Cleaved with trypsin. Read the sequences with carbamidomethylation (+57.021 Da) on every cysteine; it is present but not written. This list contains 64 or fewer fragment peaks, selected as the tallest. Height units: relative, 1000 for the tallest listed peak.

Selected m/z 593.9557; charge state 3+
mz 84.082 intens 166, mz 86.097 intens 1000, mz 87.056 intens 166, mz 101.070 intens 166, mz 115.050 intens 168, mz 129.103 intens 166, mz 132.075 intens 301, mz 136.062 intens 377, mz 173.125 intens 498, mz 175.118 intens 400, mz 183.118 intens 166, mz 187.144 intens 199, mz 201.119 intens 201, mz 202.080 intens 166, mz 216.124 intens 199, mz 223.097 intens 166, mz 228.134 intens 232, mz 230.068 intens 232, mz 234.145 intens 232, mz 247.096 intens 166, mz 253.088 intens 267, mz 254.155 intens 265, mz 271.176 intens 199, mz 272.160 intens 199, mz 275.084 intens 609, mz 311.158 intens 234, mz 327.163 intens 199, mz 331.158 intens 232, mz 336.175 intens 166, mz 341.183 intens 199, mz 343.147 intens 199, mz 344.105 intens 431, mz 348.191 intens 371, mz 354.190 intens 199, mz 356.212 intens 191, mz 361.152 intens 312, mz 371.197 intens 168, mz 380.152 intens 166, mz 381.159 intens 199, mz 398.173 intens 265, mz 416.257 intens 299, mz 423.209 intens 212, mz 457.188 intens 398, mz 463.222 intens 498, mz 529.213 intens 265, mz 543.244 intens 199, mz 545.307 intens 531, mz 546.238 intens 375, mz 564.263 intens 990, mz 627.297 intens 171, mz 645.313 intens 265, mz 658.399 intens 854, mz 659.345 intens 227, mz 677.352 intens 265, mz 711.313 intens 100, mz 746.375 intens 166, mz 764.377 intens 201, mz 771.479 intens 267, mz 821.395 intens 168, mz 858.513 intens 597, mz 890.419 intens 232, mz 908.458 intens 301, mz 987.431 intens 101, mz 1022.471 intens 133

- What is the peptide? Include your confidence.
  {"NCSLAVLNSGSLTDNSK": "99%"}

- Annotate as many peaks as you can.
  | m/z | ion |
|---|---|
| 234.15 | y2 |
| 348.19 | y3 |
| 463.22 | y4 |
| 564.26 | y5 |
| 677.35 | y6 |
| 764.38 | y7 |
| 821.40 | y8 |
| 908.46 | y9 |
| 1022.47 | y10 |
| 275.08 | b2 |
| 546.24 | b5 |
| 645.31 | b6 |
| 129.10 | y1-H2O |
| 331.16 | y3-NH3 |
| 223.10 | y4-H2O^2 |
| 659.35 | y6-H2O |
| 746.38 | y7-H2O |
| 890.42 | y9-H2O |
| 344.11 | b3-H2O |
| 457.19 | b4-H2O |
| 529.21 | b5-NH3 |
| 627.30 | b6-H2O |
| 87.06 | a1 |
| 247.10 | a2 |
| 202.08 | internal NS |
| 228.13 | internal LN |
| 254.16 | internal SLA-H2O |
| 272.16 | internal SLA |
| 343.15 | internal CSL-H2O |
| 361.15 | internal CSL |
| 84.08 | imm K-NH3 |
| 86.10 | imm L/I |

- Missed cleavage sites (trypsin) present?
  No site was missed.

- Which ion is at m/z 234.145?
  m/z 234.145 = y2; the last 2 residues (SK), charge 1+.

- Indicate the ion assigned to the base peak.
  The identity of the m/z 86.097 peak is imm L/I: the immonium ion of leucine or isoleucine.

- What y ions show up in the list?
  y2, y3, y4, y5, y6, y7, y8, y9 and y10.